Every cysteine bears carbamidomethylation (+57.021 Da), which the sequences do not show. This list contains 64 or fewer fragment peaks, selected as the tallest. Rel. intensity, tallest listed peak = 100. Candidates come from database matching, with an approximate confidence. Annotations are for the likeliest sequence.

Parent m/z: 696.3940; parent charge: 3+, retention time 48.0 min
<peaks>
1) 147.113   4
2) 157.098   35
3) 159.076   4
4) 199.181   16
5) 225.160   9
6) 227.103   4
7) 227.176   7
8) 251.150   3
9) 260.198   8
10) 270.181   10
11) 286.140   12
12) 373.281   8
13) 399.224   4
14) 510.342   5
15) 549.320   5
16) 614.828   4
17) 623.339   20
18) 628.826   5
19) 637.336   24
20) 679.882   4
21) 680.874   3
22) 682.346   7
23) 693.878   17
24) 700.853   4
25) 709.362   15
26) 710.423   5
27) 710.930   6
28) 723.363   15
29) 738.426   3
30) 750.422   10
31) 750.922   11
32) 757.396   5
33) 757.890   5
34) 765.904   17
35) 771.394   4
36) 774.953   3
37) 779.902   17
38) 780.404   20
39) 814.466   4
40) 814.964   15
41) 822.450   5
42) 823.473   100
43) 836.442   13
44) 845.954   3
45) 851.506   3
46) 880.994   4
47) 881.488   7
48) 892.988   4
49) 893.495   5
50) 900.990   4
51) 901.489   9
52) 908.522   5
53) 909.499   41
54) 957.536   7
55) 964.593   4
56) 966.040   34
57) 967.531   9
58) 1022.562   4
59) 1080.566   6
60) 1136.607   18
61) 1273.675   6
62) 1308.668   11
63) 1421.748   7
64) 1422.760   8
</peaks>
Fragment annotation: y1 +K (147.113) | y2 +L (260.198) | y3 +I (373.281) | y4 +H (510.342) | y6 +NN (738.426) | y7 +L (851.506) | y8 +L (964.593) | y12++ (710.423) | y13++ +E (774.953) | y14++ +P (823.473) | y15++ +D (880.994) | y16++ +G (909.499) | y17++ +L (966.040) | b1 +(carb)-I (157.098) | b2 +L (270.181) | y14-H2O++ (814.466) | y14-NH3++ (814.964) | y16-NH3++ (900.990) | y17-NH3++ (957.536) | b14-H2O++ (780.404) | internal LL-CO (199.181) | internal PE (227.103) | internal LL (227.176) | internal HI (251.150) | internal LGD (286.140) | y12++ iso1 (710.930) | y15++ iso1 (881.488) | y16-NH3++ iso1 (901.489)
ID: (carb)-ILGDPEALRDLLNNHILK
Reliability: 90%
Could also be: none
Mods: carbamylation on the N-terminus
Elemental formula: C92H155N27O28
Monoisotopic mass: 2086.1535 Da
Mass error: +3.2 ppm
Matched intensity: 55%
Backbone bonds with an ion: 13 of 17

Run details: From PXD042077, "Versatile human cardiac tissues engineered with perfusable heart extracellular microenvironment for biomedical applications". The specimen is from Sus scrofa domesticus. Experimental condition: material: decellularized heart extracellular matrix hydrogel. The proteins underwent trypsin digestion. The fragmentation method was HCD, and the measurements were made on Q Exactive HF.